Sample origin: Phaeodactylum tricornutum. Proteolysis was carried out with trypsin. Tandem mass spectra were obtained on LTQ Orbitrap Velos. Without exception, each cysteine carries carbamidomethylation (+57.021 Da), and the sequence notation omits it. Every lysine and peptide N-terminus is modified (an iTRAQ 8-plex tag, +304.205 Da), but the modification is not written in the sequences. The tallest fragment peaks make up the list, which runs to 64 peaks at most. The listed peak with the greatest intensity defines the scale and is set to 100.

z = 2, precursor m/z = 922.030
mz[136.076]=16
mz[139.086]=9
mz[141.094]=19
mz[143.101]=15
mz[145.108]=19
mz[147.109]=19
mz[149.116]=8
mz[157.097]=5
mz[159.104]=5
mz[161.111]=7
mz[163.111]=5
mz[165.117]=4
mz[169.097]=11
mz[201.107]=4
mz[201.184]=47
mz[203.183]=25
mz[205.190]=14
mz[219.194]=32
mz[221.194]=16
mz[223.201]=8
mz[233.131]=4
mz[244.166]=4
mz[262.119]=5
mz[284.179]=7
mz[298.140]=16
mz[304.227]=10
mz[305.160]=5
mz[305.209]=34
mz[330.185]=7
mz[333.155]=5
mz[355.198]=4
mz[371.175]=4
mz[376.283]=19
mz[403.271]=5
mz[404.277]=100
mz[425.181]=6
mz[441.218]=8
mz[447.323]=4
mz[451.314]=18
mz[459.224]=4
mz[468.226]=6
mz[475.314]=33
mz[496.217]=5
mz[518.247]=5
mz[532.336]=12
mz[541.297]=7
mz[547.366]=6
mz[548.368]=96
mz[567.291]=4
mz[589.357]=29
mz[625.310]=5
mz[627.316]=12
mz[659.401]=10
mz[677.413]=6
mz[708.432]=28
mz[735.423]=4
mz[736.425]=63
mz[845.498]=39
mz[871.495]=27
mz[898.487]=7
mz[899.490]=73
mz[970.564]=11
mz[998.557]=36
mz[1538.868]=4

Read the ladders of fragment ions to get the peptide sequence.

For the precursor at m/z 922.030 in charge state 2+, the neutral mass is 1842.045 Da.

y ions read from the C-terminal end; the starting point is water plus a proton (19.018):
y1 451.314: +432.296 = K(+304.21)
y2 548.368: +97.054 = P
y3 677.413: +129.045 = E
y5 845.498: +168.085 = possibly A + P (order not shown)
MH+ minus the last y ion: 997.55 = an unresolved gap

b series from the N-terminal end, starting value H+ (1.007):
b1 404.277: +403.270 = V with the terminal +304.21
b2 475.314: +71.037 = A
b3 532.336: +57.022 = G
b4 589.357: +57.021 = G
b5 736.425: +147.068 = F
b6 899.490: +163.065 = Y
b7 998.557: +99.067 = V

That gives VAGGFYV<gap 168.085>EPK; these steps do not settle the rest.

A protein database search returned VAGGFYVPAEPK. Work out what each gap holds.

Gap 168.085 -> PA (168.090)
Peptide mass: 1842.050 Da (calculated).

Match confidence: 0.99
Interpreted peaks:
imm(Y)	136.08
int(PA)	169.10
int(GGF)	262.12
int(PAE)	298.14
intact tag	305.21
int(AGGF)	333.16
a1	376.28
b1	404.28
int(GGFY)	425.18
a2	447.32
y1	451.31
b2	475.31
b3	532.34
y2	548.37
b4	589.36
y3-H2O	659.40
y3	677.41
a5	708.43
b5	736.43
y5	845.50
a6	871.50
b6	899.49
a7	970.56
b7	998.56